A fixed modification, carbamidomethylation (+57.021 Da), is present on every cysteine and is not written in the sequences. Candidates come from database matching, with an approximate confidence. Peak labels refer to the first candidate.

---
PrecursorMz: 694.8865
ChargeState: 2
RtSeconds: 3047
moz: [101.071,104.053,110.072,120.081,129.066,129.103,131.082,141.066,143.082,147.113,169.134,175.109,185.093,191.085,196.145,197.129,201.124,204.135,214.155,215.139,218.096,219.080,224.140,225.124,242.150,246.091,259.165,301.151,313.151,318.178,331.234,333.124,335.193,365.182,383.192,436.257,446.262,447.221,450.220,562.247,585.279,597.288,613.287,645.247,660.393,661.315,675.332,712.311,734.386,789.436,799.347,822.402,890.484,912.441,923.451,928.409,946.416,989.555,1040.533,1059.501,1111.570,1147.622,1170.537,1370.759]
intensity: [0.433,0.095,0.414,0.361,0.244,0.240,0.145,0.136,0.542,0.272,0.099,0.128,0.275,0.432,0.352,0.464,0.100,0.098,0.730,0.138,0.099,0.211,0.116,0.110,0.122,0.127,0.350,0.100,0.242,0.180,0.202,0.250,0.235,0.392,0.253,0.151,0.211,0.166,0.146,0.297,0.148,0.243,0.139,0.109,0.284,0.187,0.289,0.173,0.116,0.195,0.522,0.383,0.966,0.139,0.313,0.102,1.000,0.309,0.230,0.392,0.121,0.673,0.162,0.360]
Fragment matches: 890.484 is y8, 214.155 is a2, 1147.622 is y11, 101.071 is a1, 989.555 is y9, 660.393 is y6, 147.113 is y1, 383.192 is b4-17, 129.103 is y1-18, 1040.533 is b10-18, 446.262 is y4, 331.234 is y3, 789.436 is y7, 242.150 is b2, 1111.570 is b11-18, 224.140 is b2-18, 225.124 is b2-17
Ranked matches:
1. QIGTVTETIDAIK, 0.99
Mods: none
Calculated monoisotopic mass: 1387.7559 Da
Matched intensity: 32%
Bond coverage: 8 of 12
Protein: Enolase (eno, A0AAE6M6D2)
Residues: 344-356
Stretches of unproven order: Q1-I2, G3-T4, T8-I9, A11-I12

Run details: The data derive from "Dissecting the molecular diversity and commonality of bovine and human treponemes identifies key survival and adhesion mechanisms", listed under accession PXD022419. Experimental condition: organism: Treponema phagedenis; material: cell pellet. The sample was digested using trypsin. Run on Q Exactive.